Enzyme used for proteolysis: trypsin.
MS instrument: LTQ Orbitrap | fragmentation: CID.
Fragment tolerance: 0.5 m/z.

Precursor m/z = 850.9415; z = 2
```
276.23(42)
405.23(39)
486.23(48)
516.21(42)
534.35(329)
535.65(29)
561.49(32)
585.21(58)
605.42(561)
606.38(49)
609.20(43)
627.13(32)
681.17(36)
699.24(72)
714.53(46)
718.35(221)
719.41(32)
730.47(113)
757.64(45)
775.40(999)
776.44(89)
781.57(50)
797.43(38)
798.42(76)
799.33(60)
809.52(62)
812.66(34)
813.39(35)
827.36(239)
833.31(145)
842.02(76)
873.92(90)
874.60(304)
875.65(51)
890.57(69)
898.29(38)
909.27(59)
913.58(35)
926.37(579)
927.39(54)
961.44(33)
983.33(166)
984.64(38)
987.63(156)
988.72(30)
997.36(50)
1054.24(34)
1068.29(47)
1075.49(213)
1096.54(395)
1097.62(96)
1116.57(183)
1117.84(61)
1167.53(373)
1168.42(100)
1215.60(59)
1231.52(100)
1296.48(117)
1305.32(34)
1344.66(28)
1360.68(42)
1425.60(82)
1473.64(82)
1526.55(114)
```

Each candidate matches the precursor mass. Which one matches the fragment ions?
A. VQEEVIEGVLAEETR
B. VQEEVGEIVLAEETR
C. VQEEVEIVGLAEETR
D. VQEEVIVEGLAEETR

C fits best.

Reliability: 99%
Labelled peaks: y2 at 276.23, y3 at 405.23, y4 at 534.35, y5 at 605.42, y6 at 718.35, y7 at 775.40, y8 at 874.60, y9 at 987.63, y10 at 1116.57, y11 at 1215.60, y12 at 1344.66, y13 at 1473.64, b4 at 486.23, b5 at 585.21, b7 at 827.36, b8 at 926.37, b9 at 983.33, b10 at 1096.54, b11 at 1167.53, b12 at 1296.48, b13 at 1425.60, b14 at 1526.55, y4-18 at 516.21, b7-18 at 809.52, b8-17 at 909.27, precursor-18^2 at 842.02, y5 M+1 at 606.38, y6 M+1 at 719.41, y7 M+1 at 776.44, y8 M+1 at 875.65, b8 M+1 at 927.39, y9 M+1 at 988.72, b10 M+1 at 1097.62, b11 M+1 at 1168.42